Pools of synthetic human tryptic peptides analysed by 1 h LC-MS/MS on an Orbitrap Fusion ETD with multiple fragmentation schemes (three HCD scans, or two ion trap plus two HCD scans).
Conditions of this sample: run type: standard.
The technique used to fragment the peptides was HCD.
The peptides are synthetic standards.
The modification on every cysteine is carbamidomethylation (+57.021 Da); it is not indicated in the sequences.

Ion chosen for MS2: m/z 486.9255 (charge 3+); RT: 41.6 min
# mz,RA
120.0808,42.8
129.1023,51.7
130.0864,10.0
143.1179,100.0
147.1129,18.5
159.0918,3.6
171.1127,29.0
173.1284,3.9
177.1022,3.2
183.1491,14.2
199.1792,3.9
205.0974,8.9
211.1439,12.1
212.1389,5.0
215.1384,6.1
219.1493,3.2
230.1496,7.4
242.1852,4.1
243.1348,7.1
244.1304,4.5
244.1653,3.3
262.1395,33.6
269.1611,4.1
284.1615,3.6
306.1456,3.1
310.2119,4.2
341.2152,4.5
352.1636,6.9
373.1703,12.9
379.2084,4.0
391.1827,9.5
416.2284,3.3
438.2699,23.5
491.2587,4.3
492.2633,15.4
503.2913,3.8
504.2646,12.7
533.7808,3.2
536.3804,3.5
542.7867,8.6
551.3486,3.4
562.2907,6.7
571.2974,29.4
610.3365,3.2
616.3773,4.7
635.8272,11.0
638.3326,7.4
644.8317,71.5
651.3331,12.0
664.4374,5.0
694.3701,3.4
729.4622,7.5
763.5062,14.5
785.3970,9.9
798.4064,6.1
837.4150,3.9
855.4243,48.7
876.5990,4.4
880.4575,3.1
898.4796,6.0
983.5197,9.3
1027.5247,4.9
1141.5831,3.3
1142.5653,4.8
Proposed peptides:
* AVFGTKGFFLEDK, almost certain, 99%
Modifications: none; Elemental formula: C70H103N15O19; Precursor mass error: -0.5 ppm; Precursor neutral mass: 1457.755 Da
Fragment ions: 120.0808 = Imm-F, 129.1023 = y1-H2O, 130.0864 = y1-NH3, 143.1179 = a2, 147.1129 = y1, 171.1127 = b2, 177.1022 = FG-CO internal, 205.0974 = FG internal, 212.1389 = TK-H2O internal, 215.1384 = LE-CO internal, 230.1496 = TK internal, 243.1348 = LE internal, 244.1304 = y2-H2O, 262.1395 = y2, 306.1456 = FGT internal, 352.1636 = GFF internal, 373.1703 = y3-H2O, 391.1827 = y3, 492.2633 = y8^2+, 504.2646 = y4, 533.7808 = y9-H2O^2+, 542.7867 = y9^2+, 562.2907 = y10-H2O^2+, 571.2974 = y10^2+, 635.8272 = y11-H2O^2+, 644.8317 = y11^2+, 651.3331 = y5, 694.3701 = y12^2+, 798.4064 = y6, 837.4150 = y7-H2O, 855.4243 = y7, 983.5197 = y8, 1141.5831 = y10